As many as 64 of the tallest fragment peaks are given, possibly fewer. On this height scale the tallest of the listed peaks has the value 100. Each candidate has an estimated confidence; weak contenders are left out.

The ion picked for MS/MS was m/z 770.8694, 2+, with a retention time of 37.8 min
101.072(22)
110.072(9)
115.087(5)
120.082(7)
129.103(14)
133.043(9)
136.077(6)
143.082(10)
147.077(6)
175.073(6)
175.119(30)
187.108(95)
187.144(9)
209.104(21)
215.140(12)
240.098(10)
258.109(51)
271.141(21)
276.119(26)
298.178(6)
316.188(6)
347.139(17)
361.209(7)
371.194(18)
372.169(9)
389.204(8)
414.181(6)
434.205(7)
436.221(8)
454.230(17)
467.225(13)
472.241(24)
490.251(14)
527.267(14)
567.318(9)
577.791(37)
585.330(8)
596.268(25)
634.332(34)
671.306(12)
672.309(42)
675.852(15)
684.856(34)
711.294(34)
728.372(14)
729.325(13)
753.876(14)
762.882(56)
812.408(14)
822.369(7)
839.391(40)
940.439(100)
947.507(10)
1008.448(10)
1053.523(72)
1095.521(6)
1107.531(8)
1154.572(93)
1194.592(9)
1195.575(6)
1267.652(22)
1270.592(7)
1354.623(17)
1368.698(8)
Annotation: 187.108 (y(2)); 347.139 (y(3)); 729.325 (y(7)); 1107.531 (y(11)); 1270.592 (y(12)); 143.082 (b(2)); 271.141 (b(3)); 434.205 (b(4)); 812.408 (b(8)); 1095.521 (b(11)); 1194.592 (b(12)); 1354.623 (b(13)); 115.087 (a(2)); 101.072 (immonium Q); 110.072 (immonium H); 133.043 (immonium C(cam)); 136.077 (immonium Y)
Sequence: AAQYVAAHPGEVC(cam)PA (prob. 0.99)
Modified residues: carbamidomethylation on C13
Chemical formula: C67H101N19O21S
Calculated monoisotopic mass: 1539.7140 Da
Error: +6.6 ppm
Share of listed intensity explained: 21%
Backbone bonds with an ion: 7 of 14
Residues the ladder does not order: V5-H8, P9-E11, P14-A15

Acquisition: Proteins were cut into peptides with trypsin. Instrument = Q Exactive; fragmentation = HCD.